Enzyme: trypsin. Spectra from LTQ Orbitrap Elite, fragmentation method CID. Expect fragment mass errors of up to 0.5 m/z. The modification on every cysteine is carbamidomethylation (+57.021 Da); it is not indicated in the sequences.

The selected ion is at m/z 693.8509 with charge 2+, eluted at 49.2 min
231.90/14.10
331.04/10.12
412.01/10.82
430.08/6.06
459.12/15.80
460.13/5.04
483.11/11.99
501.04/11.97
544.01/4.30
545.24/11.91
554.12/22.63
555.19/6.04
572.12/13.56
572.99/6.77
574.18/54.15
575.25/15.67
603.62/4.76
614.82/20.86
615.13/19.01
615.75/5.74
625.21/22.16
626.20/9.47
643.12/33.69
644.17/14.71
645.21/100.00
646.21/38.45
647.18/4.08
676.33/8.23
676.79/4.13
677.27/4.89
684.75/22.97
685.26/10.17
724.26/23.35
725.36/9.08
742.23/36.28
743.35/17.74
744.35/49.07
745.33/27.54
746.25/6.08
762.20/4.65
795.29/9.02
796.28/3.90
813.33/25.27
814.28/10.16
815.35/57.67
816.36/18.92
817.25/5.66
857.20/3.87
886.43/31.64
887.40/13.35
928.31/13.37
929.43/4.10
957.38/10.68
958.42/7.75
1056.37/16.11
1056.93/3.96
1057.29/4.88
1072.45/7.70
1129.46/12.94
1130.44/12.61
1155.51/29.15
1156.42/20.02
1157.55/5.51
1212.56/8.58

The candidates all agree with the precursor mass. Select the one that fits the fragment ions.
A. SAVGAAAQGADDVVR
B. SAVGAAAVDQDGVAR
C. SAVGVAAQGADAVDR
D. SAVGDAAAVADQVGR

D. Matched b and y ion counts: 7 for A, 8 for B, 8 for C and 22 for D.

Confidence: almost certain
Peak labels:
- 231.90: y2
- 331.04: y3
- 412.01: b5-H2O
- 430.08: b5
- 459.12: y4
- 460.13: y4 iso1
- 483.11: b6-H2O
- 501.04: b6
- 554.12: b7-H2O
- 555.19: b7-H2O iso1
- 572.12: b7
- 572.99: b7 iso1
- 574.18: y5
- 575.25: y5 iso1
- 614.82: y13++
- 625.21: b8-H2O
- 626.20: b8-H2O iso1
- 643.12: b8
- 644.17: b8 iso1
- 645.21: y6
- 646.21: y6 iso1
- 684.75: parent-H2O++
- 724.26: b9-H2O
- 725.36: b9-H2O iso1
- 742.23: b9
- 743.35: b9 iso1
- 744.35: y7
- 745.33: y7 iso1
- 795.29: b10-H2O
- 813.33: b10
- 814.28: b10 iso1
- 815.35: y8
- 816.36: y8 iso1
- 886.43: y9
- 887.40: y9 iso1
- 928.31: b11
- 929.43: b11 iso1
- 957.38: y10
- 958.42: y10 iso1
- 1056.37: b12
- 1072.45: y11
- 1129.46: y12
- 1155.51: b13
- 1156.42: b13 iso1
- 1212.56: b14